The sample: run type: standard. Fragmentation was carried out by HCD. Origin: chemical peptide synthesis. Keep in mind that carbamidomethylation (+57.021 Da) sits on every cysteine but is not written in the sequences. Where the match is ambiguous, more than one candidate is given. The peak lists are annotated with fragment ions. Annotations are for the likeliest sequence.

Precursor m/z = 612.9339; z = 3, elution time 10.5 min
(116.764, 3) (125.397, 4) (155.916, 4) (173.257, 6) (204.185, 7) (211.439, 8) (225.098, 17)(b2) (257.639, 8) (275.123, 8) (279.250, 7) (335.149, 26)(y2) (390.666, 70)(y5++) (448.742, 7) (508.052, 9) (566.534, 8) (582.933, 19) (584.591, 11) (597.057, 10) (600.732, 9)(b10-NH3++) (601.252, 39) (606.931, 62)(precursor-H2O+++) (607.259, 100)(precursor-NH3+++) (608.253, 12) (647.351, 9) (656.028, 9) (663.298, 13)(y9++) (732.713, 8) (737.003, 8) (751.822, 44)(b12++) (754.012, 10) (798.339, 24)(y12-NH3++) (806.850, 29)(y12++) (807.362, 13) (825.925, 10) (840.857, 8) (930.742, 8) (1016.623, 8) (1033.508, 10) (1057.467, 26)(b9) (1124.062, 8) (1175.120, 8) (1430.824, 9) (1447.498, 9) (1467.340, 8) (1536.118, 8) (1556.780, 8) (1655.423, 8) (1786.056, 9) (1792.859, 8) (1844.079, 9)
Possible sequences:
- SHTGERPYECRECR, highly likely, 90%
Modified residues: only the fixed ones
Elemental formula: C72H113N27O26S2
Theoretical neutral mass: 1835.7791 Da
Error: +0.4 ppm
Matched intensity: 54%
Bonds covered: 4 of 13
Order not shown by the fragments: S1-H2, T3-E5, R6-E9, C10-E12, C13-R14